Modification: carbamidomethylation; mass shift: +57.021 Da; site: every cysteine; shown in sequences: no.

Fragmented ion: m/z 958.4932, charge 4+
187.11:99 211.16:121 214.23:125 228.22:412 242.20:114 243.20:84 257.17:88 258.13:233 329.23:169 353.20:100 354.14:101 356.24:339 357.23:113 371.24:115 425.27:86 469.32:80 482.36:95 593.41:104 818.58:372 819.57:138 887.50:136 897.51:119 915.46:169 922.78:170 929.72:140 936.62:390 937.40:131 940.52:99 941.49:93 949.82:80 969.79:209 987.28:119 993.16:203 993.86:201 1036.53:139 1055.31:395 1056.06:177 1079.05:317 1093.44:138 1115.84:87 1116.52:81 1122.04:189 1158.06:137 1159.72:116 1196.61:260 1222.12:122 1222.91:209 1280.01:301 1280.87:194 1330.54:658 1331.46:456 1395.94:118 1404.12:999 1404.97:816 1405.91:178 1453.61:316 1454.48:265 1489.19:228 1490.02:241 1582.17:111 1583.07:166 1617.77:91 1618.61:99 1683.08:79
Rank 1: VQQLEAGEAVFTDEELVERPEELCLKPKPYGTR (secure, 99%)
Mods: only the fixed ones | Formula: C168H268N44O56S | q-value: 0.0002 | Observed mass: 3829.944 Da
Ion assignments:
b2-NH3: 211.16
b2: 228.22
y2-H2O: 258.13
b3: 356.24
b3 M+1: 357.23
b4: 469.32
y5: 593.41
y7: 818.58
y7 M+1: 819.57
y22+++: 887.50
y15++: 922.78
y23+++: 936.62
y16++: 987.28
y25+++: 993.16
y17++: 1036.53
y27+++: 1055.31
y18++: 1093.44
y19++: 1158.06
y30+++: 1159.72
y20++: 1222.12
y21++: 1280.01
y22++: 1330.54
y23++: 1404.12
y24++: 1453.61
y25++: 1489.19
y27++: 1582.17
y28++: 1617.77

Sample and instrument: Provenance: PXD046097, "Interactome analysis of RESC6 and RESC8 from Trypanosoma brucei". Sample origin: Trypanosoma brucei. Cleavage enzyme: trypsin. The instrument was Orbitrap Fusion Lumos, and the fragmentation method was HCD. Expect fragment mass errors of up to 0.5 m/z.